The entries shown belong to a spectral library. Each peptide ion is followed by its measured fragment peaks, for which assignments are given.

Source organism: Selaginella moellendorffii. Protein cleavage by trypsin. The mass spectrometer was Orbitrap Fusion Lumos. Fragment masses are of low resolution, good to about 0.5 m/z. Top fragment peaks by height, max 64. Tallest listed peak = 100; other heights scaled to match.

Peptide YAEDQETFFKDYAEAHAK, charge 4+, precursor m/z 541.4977
207.2 | 6 (a2)
235.1 | 8 (b2)
395.5 | 4
443.5 | 5
449.2 | 6
477.0 | 13
484.1 | 6
504.8 | 8
510.4 | 6
514.6 | 4
515.6 | 6
516.9 | 4 (y9++)
519.5 | 9
520.5 | 6
523.2 | 12
524.1 | 7
526.0 | 4
528.3 | 5
529.2 | 14
530.1 | 12
531.8 | 19
532.7 | 31
533.5 | 15
535.0 | 9
555.6 | 11
556.5 | 10
562.4 | 4
575.0 | 4
589.3 | 5 (b5-H2O)
590.6 | 22 (y10++)
595.2 | 9
601.1 | 28
604.7 | 13
605.6 | 7
607.4 | 4 (b5)
626.5 | 8 (y6)
632.2 | 23
634.1 | 6
637.9 | 80
638.6 | 25
644.0 | 100 (y16+++)
645.1 | 6
661.8 | 8
664.1 | 31 (y11++)
665.1 | 12
667.7 | 58 (y17+++)
668.6 | 6
673.2 | 9 (b17+++)
674.1 | 5
678.0 | 5
680.1 | 5
688.2 | 4
700.0 | 28
711.5 | 5
712.3 | 7
714.8 | 25 (y12++)
715.6 | 9
726.8 | 4
736.5 | 6
770.1 | 4
779.3 | 7
843.2 | 4
900.9 | 6
901.6 | 6
ID confidence: 99%

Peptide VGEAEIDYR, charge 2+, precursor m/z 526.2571
338.3 | 29 (y2)
433.9 | 49
448.7 | 10
453.3 | 23 (y3)
454.2 | 9 (y3 isotope)
456.0 | 14
459.7 | 13
477.9 | 17
486.4 | 11 (b5)
487.6 | 9
492.0 | 12
493.2 | 11
494.1 | 11
505.1 | 10
506.3 | 30
507.5 | 10
508.5 | 40
509.4 | 13
510.3 | 24
511.1 | 12
513.5 | 15
515.3 | 12
516.6 | 49
517.6 | 100 (prec-H2O++)
518.6 | 17
519.4 | 14
564.7 | 11
566.4 | 14 (y4)
567.4 | 9
598.7 | 10
624.4 | 11
626.2 | 14
633.6 | 22
634.5 | 11
653.6 | 15
655.7 | 50
656.5 | 10
658.6 | 9
663.4 | 9
664.7 | 15
668.4 | 18
689.3 | 15
695.6 | 31 (y5)
696.6 | 10 (y5 isotope)
710.6 | 13
711.5 | 10
714.6 | 26 (b7)
723.6 | 11
737.6 | 15
742.5 | 12
766.5 | 18 (y6)
767.5 | 29
768.6 | 17
789.6 | 13
790.6 | 10
822.7 | 9
823.6 | 9
838.6 | 9
866.6 | 21
867.6 | 23
895.6 | 18 (y7)
896.7 | 18
897.6 | 12
952.6 | 10 (y8)
ID confidence: 99%

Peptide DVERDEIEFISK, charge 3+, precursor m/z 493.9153
187.1 | 4
215.2 | 5 (b2)
234.2 | 3 (y2)
243.3 | 2
312.3 | 3
338.1 | 2
347.4 | 2 (y3)
363.3 | 4
369.0 | 5 (y6++)
373.0 | 5
395.2 | 3
397.4 | 3
408.3 | 2
415.4 | 7
420.2 | 3
429.5 | 9 (b7++)
430.8 | 2
432.2 | 2
455.9 | 2
458.1 | 2
461.6 | 3
462.5 | 12
467.4 | 2
475.0 | 5
476.3 | 8 (y4-H2O)
479.6 | 2
480.5 | 2
481.5 | 3
482.5 | 5
484.6 | 10
485.5 | 14
486.7 | 3
487.4 | 3
508.3 | 5
526.5 | 2
530.4 | 2
561.2 | 2
567.3 | 3
569.2 | 4
570.5 | 2
575.5 | 2
589.5 | 3
590.4 | 2
601.9 | 2
607.6 | 6
623.5 | 20 (y5)
624.6 | 14
625.5 | 3
627.6 | 2
632.5 | 8
633.6 | 100 (y10++)
634.5 | 7
641.1 | 2
648.3 | 2
674.6 | 2
675.6 | 5
676.6 | 2
683.5 | 2
702.6 | 3
736.6 | 4 (y6)
744.5 | 12 (b6)
745.5 | 8
758.5 | 2
857.6 | 4 (b7)
ID confidence: 98%